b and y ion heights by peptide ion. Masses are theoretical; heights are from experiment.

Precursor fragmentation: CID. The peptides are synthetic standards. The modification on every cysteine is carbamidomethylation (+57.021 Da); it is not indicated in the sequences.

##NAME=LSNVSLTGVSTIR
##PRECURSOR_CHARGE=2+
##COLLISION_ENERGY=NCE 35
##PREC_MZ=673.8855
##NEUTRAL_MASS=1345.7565
# m/z (Th)|Intensity|ion
288.203|0.040|y2
315.166|0.050|b3
389.251|0.050|y3
414.235|0.150|b4
423.756|0.020|y8 2+
476.283|0.270|y4
501.267|0.050|b5
516.806|0.010|y10 2+
573.828|0.040|y11 2+
575.351|0.080|y5
614.351|0.080|b6
617.344|0.060|y12 2+
632.373|0.400|y6
715.398|0.070|b7
733.420|0.440|y7
772.420|0.030|b8
846.504|0.250|y8
871.488|0.100|b9
933.536|1.000|y9
958.520|0.030|b10
1032.605|0.120|y10
1146.648|0.040|y11
1172.652|0.010|b12
$$$$

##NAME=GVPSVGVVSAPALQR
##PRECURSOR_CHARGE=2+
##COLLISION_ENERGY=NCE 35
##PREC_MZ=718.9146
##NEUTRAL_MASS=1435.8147
# m/z (Th)|Intensity|ion
440.250|0.050|b5
497.272|0.020|b6
584.352|0.300|y5
596.340|0.100|b7
640.870|1.000|y13 2+
655.389|0.190|y6
690.404|0.020|y14 2+
695.409|0.150|b8
742.421|0.220|y7
782.441|0.120|b9
841.489|0.220|y8
853.478|0.150|b10
940.557|0.040|y9
997.579|0.190|y10
1096.647|0.020|y11
1134.652|0.010|b13
$$$$

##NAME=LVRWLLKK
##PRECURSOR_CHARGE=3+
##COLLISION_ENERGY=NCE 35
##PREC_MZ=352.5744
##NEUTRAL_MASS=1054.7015
# m/z (Th)|Intensity|ion
147.113|0.090|y1
185.134|0.290|b3 2+
194.650|0.030|y3 2+
213.160|0.090|b2
251.192|0.030|y4 2+
275.208|0.080|y2
278.174|0.040|b4 2+
334.716|0.160|b5 2+
344.231|0.080|y5 2+
369.261|0.030|b3
388.292|0.330|y3
391.258|0.020|b6 2+
422.282|0.690|y6 2+
455.305|0.020|b7 2+
471.816|1.000|y7 2+
501.376|0.060|y4
555.340|0.070|b4
668.424|0.070|b5
781.508|0.040|b6
$$$$

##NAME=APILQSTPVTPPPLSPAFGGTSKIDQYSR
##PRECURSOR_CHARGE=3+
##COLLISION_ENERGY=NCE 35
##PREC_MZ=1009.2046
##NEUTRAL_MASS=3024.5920
# m/z (Th)|Intensity|ion
395.265|0.020|b4
523.324|0.030|b5
553.273|0.040|y4
610.356|0.010|b6
668.300|0.010|y5
711.404|0.040|b7
763.884|0.060|y14 2+
781.384|0.010|y6
807.400|0.020|y15 2+
907.525|0.020|b9
909.479|0.020|y7
912.468|0.040|y17 2+
960.994|0.110|y18 2+
996.511|0.020|y8
1060.045|0.120|y20 2+
1109.579|0.010|y21 2+
1158.105|1.000|y22 2+
1208.629|0.140|y23 2+
1211.601|0.020|y11
1237.171|0.020|b25 2+
1252.145|0.190|y24 2+
1316.174|0.070|y25 2+
1372.716|0.020|y26 2+
1429.707|0.020|y13
1526.760|0.040|y14
1613.792|0.010|y15
$$$$

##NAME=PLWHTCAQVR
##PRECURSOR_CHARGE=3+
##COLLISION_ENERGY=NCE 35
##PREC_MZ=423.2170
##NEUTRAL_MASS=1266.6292
# m/z (Th)|Intensity|ion
175.119|0.040|y1
211.144|0.120|b2
267.645|0.080|b4 2+
274.187|0.040|y2
317.160|0.020|y5 2+
318.169|0.100|b5 2+
367.684|0.300|y6 2+
397.223|0.020|b3
398.184|0.080|b6 2+
402.246|0.100|y3
436.214|0.160|y7 2+
473.283|0.240|y4
497.732|0.060|b8 2+
529.253|1.000|y8 2+
534.282|0.140|b4
547.266|0.040|b9 2+
585.795|0.620|y9 2+
633.314|0.140|y5
734.361|0.140|y6
$$$$

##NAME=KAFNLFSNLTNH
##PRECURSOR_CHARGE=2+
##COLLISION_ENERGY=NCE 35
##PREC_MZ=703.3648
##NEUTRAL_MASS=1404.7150
# m/z (Th)|Intensity|ion
270.120|0.151|y2
347.208|0.081|b3
371.167|0.186|y3
416.701|0.128|y7 2+
461.251|0.047|b4
484.251|0.116|y4
530.265|0.035|y9 2+
568.809|0.023|b10 2+
574.335|0.279|b5
598.294|0.163|y5
603.799|0.023|y10 2+
625.830|0.012|b11 2+
639.317|0.023|y11 2+
685.326|0.930|y6
721.403|0.244|b6
808.435|0.116|b7
832.395|1.000|y7
922.478|0.116|b8
945.479|0.291|y8
1035.562|0.302|b9
1059.522|0.256|y9
1136.610|0.337|b10
1206.590|0.314|y10
1250.653|0.570|b11
1277.627|0.267|y11
$$$$

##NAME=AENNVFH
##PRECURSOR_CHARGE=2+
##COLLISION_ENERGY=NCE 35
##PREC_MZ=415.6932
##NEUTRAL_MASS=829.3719
# m/z (Th)|Intensity|ion
156.077|0.050|y1
201.087|0.380|b2
303.145|0.210|y2
315.130|0.030|b3
315.653|0.050|y5 2+
380.175|0.100|y6 2+
402.214|0.100|y3
429.173|0.030|b4
516.257|0.110|y4
528.241|0.080|b5
630.299|1.000|y5
675.310|0.030|b6
759.342|0.010|y6
$$$$

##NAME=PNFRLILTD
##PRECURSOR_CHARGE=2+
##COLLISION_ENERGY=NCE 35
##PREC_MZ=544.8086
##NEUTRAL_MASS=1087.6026
# m/z (Th)|Intensity|ion
212.103|0.060|b2
235.092|0.330|y2
314.682|0.020|b5 2+
348.177|0.150|y3
359.171|0.020|b3
371.224|0.140|b6 2+
427.766|0.290|b7 2+
461.261|0.060|y4
478.290|0.550|b8 2+
496.282|0.020|y8 2+
515.273|0.090|b4
574.345|0.020|y5
628.357|0.150|b5
730.446|0.080|y6
741.441|0.920|b6
854.525|1.000|b7
877.514|0.140|y7
955.572|0.050|b8
991.557|0.060|y8
$$$$

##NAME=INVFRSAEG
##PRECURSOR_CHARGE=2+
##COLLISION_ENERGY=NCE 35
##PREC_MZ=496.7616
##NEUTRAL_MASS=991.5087
# m/z (Th)|Intensity|ion
205.082|0.070|y2
228.134|0.590|b2
276.119|0.020|y3
327.203|0.300|b3
363.151|0.050|y4
383.198|0.070|y7 2+
394.724|0.060|b7 2+
440.220|0.030|y8 2+
459.246|0.920|b8 2+
474.271|0.090|b4
519.252|0.230|y5
630.372|0.220|b5
666.321|0.890|y6
717.404|0.040|b6
765.389|1.000|y7
788.441|0.360|b7
879.432|0.170|y8
$$$$

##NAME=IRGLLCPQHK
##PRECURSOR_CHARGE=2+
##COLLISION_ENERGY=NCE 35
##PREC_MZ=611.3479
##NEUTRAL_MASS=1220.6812
# m/z (Th)|Intensity|ion
270.192|0.060|b2
284.172|0.130|y2
335.160|0.030|y5 2+
357.210|0.010|b6 2+
405.736|0.010|b7 2+
412.230|0.020|y3
440.298|0.250|b4
469.766|0.040|b8 2+
476.755|0.020|y8 2+
509.283|0.320|y4
538.295|0.660|b9 2+
553.382|0.260|b5
554.806|0.110|y9 2+
669.314|0.110|y5
713.413|0.570|b6
782.398|0.070|y6
810.465|0.040|b7
895.482|0.010|y7
938.524|1.000|b8
952.503|0.180|y8
1075.583|0.270|b9
$$$$

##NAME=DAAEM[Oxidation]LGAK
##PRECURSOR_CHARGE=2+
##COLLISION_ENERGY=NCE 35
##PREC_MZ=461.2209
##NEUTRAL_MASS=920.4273
# m/z (Th)|Intensity|ion
147.113|0.050|y1
187.071|0.400|b2
218.150|0.070|y2
258.108|0.210|b3
275.171|0.160|y3
332.670|0.020|y6 2+
368.189|0.530|y7 2+
387.151|0.090|b4
388.255|0.130|y4
403.707|0.090|y8 2+
534.186|0.070|b5
535.291|0.290|y5
647.271|0.100|b6
664.333|0.640|y6
704.292|0.080|b7
735.371|1.000|y7
775.329|0.120|b8
$$$$

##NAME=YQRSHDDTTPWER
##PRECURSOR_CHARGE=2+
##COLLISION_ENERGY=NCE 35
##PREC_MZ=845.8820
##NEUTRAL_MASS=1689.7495
# m/z (Th)|Intensity|ion
292.129|0.020|b2
448.230|0.050|b3
535.262|0.030|b4
587.294|0.130|y4
601.265|0.010|b10 2+
672.321|0.070|b5
688.341|0.050|y5
700.321|0.060|y11 2+
758.826|0.040|b12 2+
764.350|0.020|y12 2+
787.348|0.900|b6
789.389|1.000|y6
902.375|0.940|b7
904.416|0.770|y7
1003.423|0.030|b8
1019.443|0.080|y8
1104.470|0.080|b9
1156.502|0.060|y9
1243.534|0.120|y10
1387.603|0.020|b11
1516.645|0.140|b12
$$$$

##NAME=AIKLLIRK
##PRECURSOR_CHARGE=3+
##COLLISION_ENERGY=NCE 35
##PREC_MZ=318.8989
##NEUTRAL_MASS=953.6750
# m/z (Th)|Intensity|ion
147.113|0.030|y1
157.115|0.250|b3 2+
185.128|0.070|b2
208.653|0.030|y3 2+
265.195|0.020|y4 2+
270.199|0.010|b5 2+
303.214|0.060|y2
313.223|0.040|b3
326.741|0.020|b6 2+
385.784|1.000|y6 2+
404.792|0.060|b7 2+
416.298|0.110|y3
426.307|0.030|b4
442.326|0.280|y7 2+
529.382|0.060|y4
539.392|0.030|b5
642.466|0.060|y5
$$$$